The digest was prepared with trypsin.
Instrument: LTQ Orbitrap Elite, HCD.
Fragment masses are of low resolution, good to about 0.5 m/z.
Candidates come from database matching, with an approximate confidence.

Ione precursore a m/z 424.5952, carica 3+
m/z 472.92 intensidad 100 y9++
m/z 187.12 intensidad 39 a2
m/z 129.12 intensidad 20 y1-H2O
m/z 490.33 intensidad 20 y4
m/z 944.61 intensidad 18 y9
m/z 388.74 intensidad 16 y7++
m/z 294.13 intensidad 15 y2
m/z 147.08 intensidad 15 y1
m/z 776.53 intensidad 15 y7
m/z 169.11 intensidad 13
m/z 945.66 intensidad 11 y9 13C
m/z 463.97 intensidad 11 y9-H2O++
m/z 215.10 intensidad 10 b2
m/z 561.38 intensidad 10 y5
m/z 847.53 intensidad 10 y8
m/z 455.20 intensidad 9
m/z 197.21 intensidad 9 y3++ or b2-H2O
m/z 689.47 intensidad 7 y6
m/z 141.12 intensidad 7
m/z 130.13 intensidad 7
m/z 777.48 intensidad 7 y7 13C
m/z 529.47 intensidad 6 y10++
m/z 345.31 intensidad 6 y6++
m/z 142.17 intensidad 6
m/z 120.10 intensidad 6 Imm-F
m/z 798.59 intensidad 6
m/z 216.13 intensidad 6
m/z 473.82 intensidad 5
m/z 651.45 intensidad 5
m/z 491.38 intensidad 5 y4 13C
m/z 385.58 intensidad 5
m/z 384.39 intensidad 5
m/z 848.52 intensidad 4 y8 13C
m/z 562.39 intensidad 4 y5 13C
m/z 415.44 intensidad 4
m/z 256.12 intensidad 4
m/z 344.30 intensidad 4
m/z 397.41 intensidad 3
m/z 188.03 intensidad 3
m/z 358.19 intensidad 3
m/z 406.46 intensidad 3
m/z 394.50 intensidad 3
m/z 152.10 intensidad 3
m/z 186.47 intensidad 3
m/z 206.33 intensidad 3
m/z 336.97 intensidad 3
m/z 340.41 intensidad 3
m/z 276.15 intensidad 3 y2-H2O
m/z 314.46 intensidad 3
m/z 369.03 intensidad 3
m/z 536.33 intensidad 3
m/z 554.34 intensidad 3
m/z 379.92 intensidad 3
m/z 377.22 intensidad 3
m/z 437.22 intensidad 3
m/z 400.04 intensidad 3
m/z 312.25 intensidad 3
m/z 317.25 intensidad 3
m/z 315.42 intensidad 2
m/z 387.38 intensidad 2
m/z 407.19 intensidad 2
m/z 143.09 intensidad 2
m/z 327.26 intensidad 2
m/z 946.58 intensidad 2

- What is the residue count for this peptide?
  Length: 12 residues.

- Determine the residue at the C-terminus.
  Lysine, K.

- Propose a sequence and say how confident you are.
  - ITIPASKAPVFK (confidence 99%)

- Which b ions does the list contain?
  b2.